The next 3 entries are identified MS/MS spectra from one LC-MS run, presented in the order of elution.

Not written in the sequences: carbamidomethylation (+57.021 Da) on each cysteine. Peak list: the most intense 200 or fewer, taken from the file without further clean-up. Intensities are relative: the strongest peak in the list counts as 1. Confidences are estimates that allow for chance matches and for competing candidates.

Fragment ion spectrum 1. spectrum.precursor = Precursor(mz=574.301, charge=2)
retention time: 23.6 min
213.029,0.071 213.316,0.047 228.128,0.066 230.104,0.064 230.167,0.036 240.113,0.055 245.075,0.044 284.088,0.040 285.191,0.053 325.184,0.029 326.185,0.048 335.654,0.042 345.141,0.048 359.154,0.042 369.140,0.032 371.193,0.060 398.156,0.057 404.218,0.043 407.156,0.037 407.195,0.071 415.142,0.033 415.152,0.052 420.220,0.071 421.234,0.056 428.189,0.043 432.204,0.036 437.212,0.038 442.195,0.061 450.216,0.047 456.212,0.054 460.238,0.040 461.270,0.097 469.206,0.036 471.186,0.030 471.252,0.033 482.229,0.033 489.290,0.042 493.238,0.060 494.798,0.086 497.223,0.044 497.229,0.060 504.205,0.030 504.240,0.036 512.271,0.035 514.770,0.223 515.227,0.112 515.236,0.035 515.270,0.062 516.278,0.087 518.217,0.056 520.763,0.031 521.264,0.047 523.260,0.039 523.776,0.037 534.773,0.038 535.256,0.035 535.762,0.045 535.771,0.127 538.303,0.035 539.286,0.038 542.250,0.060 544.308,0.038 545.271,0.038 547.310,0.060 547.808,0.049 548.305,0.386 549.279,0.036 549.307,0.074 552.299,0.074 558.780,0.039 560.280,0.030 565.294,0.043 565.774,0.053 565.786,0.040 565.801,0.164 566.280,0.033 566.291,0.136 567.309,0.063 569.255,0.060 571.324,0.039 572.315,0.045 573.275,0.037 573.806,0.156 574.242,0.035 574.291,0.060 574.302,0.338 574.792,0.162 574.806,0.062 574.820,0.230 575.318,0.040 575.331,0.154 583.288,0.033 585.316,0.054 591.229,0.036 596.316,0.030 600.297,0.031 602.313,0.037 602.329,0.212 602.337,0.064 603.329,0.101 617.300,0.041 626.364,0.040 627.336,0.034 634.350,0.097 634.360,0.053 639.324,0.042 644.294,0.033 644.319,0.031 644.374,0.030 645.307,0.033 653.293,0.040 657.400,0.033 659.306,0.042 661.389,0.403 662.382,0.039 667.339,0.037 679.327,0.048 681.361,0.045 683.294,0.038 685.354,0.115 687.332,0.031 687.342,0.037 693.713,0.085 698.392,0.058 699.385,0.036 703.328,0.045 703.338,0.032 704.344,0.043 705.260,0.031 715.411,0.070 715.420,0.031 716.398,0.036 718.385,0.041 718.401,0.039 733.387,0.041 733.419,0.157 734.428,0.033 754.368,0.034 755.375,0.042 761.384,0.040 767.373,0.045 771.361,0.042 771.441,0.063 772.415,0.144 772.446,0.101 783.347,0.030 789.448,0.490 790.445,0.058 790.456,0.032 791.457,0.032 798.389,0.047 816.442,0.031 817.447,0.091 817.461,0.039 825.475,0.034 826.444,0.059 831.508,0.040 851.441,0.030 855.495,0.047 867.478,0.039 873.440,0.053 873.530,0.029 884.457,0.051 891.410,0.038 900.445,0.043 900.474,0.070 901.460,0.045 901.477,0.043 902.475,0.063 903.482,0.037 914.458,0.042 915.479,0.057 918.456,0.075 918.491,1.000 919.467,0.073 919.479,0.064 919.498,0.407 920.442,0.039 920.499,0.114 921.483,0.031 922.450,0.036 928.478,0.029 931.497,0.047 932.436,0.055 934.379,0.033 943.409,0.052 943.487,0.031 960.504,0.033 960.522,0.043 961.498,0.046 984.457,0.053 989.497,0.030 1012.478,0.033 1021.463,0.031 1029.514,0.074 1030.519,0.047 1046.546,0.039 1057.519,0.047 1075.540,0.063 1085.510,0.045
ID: TQEQLSNLSK, 0.99
Calculated mass: 1146.5881 Da; Matched intensity: 35%; Taxon: Candidatus Lokiarchaeum
Labelled peaks: 359.154 is b3 | 371.193 is int. EQL | 461.270 is y4 | 469.206 is b4-H2O | 514.770 is y9-H2O^2 | 515.270 is y9-H2O^2 isotope | 523.776 is y9^2 | 548.305 is y5 | 549.307 is y5 isotope | 565.294 is precursor-H2O^2 | 565.786 is precursor-NH3^2 | 574.302 is precursor^2 | 574.806 is precursor^2 isotope | 600.297 is b5 | 661.389 is y6 | 687.332 is b6 | 771.441 is y7-H2O | 772.415 is y7-NH3 | 789.448 is y7 | 790.445 is y7 isotope | 790.456 is y7 isotope | 791.457 is y7 2nd isotope | 900.474 is y8-H2O | 901.460 is y8-NH3 | 901.477 is y8-H2O isotope | 914.458 is b8 | 918.491 is y8 | 919.498 is y8 isotope | 920.499 is y8 2nd isotope | 984.457 is b9-NH3 | 1029.514 is y9-NH3 | 1030.519 is y9-NH3 isotope | 1046.546 is y9

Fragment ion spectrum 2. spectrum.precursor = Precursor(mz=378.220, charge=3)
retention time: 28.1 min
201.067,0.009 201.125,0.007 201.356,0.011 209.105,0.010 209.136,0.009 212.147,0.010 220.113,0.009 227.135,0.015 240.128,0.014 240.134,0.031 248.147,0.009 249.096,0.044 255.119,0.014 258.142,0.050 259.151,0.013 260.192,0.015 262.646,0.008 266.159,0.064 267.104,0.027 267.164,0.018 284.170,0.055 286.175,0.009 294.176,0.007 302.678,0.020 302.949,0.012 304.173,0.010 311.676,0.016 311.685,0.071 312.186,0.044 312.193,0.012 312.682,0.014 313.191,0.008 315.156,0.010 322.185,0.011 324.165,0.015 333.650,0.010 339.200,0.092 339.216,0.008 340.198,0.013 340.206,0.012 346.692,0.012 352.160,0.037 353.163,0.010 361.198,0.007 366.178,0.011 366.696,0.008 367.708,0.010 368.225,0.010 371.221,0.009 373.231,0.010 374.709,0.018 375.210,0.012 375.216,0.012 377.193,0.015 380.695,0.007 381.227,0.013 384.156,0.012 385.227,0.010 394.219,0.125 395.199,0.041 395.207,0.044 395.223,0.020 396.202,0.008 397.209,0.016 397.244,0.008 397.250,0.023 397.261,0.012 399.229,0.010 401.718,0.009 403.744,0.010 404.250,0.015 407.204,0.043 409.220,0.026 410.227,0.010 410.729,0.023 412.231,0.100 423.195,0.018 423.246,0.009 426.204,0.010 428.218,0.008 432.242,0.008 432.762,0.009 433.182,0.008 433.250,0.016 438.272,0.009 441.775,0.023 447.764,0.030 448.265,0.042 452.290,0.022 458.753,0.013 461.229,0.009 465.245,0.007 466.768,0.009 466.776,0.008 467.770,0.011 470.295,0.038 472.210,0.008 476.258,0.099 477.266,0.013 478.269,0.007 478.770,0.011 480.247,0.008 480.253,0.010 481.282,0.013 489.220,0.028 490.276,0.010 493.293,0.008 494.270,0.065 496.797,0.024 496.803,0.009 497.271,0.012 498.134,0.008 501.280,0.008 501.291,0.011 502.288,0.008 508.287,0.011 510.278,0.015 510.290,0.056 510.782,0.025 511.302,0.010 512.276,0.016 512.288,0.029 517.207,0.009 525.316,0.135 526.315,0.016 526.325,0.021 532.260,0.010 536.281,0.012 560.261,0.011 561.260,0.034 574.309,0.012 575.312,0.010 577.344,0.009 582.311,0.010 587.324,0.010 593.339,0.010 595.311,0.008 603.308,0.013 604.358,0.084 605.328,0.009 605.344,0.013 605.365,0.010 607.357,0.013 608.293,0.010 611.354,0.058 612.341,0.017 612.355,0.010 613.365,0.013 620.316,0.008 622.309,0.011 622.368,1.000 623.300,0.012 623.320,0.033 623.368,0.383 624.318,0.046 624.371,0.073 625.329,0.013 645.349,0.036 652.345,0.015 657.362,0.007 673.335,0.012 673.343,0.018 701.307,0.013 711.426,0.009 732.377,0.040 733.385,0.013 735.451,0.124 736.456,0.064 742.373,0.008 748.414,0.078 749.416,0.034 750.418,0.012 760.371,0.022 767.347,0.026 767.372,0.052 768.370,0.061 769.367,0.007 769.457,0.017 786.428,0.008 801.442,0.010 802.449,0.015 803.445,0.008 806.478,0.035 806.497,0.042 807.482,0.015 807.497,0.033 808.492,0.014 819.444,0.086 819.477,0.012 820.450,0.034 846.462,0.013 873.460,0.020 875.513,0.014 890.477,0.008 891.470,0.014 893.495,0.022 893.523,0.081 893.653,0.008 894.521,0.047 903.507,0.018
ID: ISLAHVDHLK, 0.90
Calculated mass: 1131.6400 Da; Matched intensity: 10%; Taxon: Candidatus Lokiarchaeum
Labelled peaks: 201.125 is b2 | 260.192 is y2 | 374.709 is y6^2 | 375.210 is y6^2 isotope | 397.250 is y3 | 401.718 is y7-NH3^2 | 466.768 is y8^2 | 494.270 is y4-H2O | 501.280 is y9-H2O^2 | 510.290 is y9^2 | 512.288 is y4 | 593.339 is y5-H2O | 611.354 is y5 | 612.355 is y5 isotope | 748.414 is y6 | 749.416 is y6 isotope | 750.418 is y6 2nd isotope | 801.442 is y7-H2O | 819.444 is y7 | 820.450 is y7 isotope | 873.460 is b8

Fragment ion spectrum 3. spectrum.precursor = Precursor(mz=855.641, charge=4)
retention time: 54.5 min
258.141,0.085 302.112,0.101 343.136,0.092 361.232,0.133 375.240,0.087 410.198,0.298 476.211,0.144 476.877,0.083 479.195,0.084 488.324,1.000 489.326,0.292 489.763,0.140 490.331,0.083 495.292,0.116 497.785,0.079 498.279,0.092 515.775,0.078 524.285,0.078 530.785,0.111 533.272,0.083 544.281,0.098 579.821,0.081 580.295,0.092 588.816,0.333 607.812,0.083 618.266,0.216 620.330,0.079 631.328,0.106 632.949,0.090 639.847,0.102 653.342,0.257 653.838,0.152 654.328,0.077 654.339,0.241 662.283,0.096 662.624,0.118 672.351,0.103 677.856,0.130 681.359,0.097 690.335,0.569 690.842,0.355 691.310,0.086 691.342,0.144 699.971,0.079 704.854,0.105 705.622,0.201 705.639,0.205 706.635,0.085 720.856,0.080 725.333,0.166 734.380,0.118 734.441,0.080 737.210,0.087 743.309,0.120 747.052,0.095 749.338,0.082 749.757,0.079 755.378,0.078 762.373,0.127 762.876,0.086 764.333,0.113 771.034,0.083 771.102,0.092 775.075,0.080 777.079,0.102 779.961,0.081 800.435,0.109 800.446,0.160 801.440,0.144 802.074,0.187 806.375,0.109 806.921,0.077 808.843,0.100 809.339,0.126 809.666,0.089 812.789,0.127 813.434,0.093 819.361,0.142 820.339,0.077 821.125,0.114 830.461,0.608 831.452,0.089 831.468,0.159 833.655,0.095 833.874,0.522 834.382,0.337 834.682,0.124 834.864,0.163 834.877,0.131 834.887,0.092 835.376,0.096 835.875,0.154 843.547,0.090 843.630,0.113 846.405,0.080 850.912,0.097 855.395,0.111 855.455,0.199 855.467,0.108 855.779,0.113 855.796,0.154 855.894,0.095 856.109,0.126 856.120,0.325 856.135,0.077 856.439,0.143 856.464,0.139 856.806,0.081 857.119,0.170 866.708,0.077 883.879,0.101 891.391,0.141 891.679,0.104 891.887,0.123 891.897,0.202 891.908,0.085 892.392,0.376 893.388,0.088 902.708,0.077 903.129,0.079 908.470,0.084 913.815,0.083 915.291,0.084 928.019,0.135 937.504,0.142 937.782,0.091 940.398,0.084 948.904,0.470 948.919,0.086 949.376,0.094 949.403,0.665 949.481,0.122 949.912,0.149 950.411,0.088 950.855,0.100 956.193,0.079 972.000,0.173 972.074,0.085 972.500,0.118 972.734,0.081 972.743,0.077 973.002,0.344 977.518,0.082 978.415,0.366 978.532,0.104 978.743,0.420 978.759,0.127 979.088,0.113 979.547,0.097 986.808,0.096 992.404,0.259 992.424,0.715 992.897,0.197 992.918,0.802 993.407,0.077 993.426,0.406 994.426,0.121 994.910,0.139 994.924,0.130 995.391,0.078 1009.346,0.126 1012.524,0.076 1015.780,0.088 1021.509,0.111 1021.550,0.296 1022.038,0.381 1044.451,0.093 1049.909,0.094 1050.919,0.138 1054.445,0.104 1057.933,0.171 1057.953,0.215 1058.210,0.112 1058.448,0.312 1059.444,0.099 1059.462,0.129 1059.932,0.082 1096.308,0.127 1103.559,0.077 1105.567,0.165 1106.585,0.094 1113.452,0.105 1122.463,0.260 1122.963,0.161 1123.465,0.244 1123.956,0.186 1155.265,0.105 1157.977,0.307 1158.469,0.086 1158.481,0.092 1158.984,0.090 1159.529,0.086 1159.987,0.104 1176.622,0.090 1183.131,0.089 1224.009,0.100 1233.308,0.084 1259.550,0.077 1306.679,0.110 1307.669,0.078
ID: KFVLPMNFQAEMSDDGDDPCANHPLCALAR, 0.90
Calculated mass: 3418.5203 Da; Matched intensity: 40%; Taxon: Candidatus Lokiarchaeum
Labelled peaks: 375.240 is b3 | 476.211 is int. FQAE | 488.324 is b4 | 489.326 is b4 isotope | 490.331 is b4 2nd isotope | 580.295 is b10-NH3^2 | 588.816 is b10^2 | 653.342 is b11^2 | 653.838 is b11^2 isotope | 654.339 is b11^2 2nd isotope | 690.335 is y12^2 | 690.842 is y12^2 isotope | 691.342 is y12^2 2nd isotope | 705.622 is y19^3 | 762.373 is b13^2 | 762.876 is b13^2 isotope | 800.446 is y7 | 813.434 is b7-NH3 | 830.461 is b7 | 831.468 is b7 isotope | 833.874 is y15^2 | 834.382 is y15^2 isotope | 834.877 is y15^2 2nd isotope | 835.376 is y15^2 3rd isotope | 891.391 is y16^2 | 891.887 is y16^2 isotope | 891.897 is y16^2 isotope | 892.392 is y16^2 2nd isotope | 937.504 is y8 | 940.398 is y17-NH3^2 | 948.904 is y17^2 | 949.403 is y17^2 isotope | 949.912 is y17^2 2nd isotope | 950.411 is y17^2 3rd isotope | 977.518 is b8 | 992.424 is y18^2 | 992.918 is y18^2 isotope | 993.426 is y18^2 2nd isotope | 1015.780 is y27^3 | 1057.933 is y19^2 | 1113.452 is y20-H2O^2 | 1122.463 is y20^2 | 1122.963 is y20^2 isotope | 1123.465 is y20^2 2nd isotope | 1157.977 is y21^2 | 1158.481 is y21^2 isotope | 1158.984 is y21^2 2nd isotope | 1176.622 is b10

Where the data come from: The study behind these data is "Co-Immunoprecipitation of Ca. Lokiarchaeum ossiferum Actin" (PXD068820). The origin of the sample is Candidatus Lokiarchaeum ossiferum. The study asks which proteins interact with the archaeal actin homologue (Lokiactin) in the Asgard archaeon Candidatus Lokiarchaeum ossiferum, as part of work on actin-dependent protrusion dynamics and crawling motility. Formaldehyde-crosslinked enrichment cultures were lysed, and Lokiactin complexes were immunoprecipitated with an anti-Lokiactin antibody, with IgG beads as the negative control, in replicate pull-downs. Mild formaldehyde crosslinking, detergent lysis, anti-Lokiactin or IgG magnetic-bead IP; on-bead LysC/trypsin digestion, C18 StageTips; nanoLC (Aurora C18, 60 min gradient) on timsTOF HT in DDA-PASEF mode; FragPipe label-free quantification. Recorded for this sample: material: formaldehyde-crosslinked cell lysate; treatment: IgG beads (control); extract: immunoprecipitation, on-bead digest. Digestion of the proteins employed trypsin. Instrument: timsTOF HT.